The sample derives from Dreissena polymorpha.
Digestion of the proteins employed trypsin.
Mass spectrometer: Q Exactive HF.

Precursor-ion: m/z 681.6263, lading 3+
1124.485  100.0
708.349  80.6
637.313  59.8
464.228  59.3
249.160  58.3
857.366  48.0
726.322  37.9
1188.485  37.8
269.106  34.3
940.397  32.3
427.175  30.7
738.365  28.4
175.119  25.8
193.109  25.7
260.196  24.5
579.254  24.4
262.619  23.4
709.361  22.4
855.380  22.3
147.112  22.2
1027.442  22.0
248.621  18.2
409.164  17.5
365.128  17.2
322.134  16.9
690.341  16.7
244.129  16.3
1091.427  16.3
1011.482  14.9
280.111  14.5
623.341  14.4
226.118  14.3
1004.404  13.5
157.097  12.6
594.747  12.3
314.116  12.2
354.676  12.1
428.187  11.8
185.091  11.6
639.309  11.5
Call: HMASPLAM[+15.9949]PSM[+15.9949]MFDSMAR 95%
Calculated mass: 2041.8552 Da | Share of listed intensity explained: 68% | Bond coverage: 13 of 17 | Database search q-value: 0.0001 | Neutral mass: 2041.857 Da | Stretches of unproven order: H1-M2, A3-S4, S15-A17
Peak assignments: 157.097 [internal SP-CO], 175.119 [y1], 185.091 [internal SP], 262.619 [b5++], 269.106 [b2], 322.134 [b3-H2O], 354.676 [b7++], 409.164 [b4-H2O], 427.175 [b4], 464.228 [y4], 579.254 [y5], 594.747 [y10++], 637.313 [b6], 690.341 [b7-H2O], 708.349 [b7], 726.322 [y6], 855.380 [b8], 857.366 [y7], 940.397 [y8-CH4SO], 1004.404 [y8], 1091.427 [y9], 1124.485 [y10-CH4SO], 1188.485 [y10]